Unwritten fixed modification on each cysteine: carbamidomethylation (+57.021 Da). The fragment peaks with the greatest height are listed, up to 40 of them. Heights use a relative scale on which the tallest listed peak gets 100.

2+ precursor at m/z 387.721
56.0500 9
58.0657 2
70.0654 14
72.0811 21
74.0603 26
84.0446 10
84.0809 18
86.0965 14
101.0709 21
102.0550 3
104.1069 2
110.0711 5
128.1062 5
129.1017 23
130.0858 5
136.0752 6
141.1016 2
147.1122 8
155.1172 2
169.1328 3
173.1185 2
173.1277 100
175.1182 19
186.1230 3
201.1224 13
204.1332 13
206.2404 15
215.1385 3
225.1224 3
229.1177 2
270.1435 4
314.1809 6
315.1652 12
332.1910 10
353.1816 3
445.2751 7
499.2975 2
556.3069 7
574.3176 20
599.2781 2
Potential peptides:
- TVELQGK (0.99)
Modifications: none
Chemical formula: C33H59N9O12
Matched intensity: 77%
Backbone bonds with an ion: 5 of 6
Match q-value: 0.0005
Source protein: Ras-related protein Rab-10 (Rab10, P61027)
Residues the ladder does not order: T1-V2
Peaks accounted for:
m/z 147.11: y(1)
m/z 204.13: y(2)
m/z 332.19: y(3)
m/z 445.28: y(4)
m/z 574.32: y(5)
m/z 201.12: b(2)
m/z 129.10: y(1)-H2O
m/z 130.09: y(1)-NH3
m/z 186.12: y(2)-H2O
m/z 314.18: y(3)-H2O
m/z 315.17: y(3)-NH3
m/z 556.31: y(5)-H2O
m/z 74.06: a(1)
m/z 173.13: a(2)
m/z 229.12: internal VE
m/z 72.08: immonium V
m/z 84.04: immonium E-H2O
m/z 84.08: immonium K-NH3
m/z 86.10: immonium L/I
m/z 101.07: immonium Q
m/z 102.06: immonium E

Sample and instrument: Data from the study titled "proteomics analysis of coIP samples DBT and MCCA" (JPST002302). Sample source (organism): Mus musculus. Recorded for this sample: genotype: wild type; treatment: anti-MCCA antibody pull-down. The protease used was trypsin. Tandem mass spectra were obtained on Q Exactive by means of HCD fragmentation.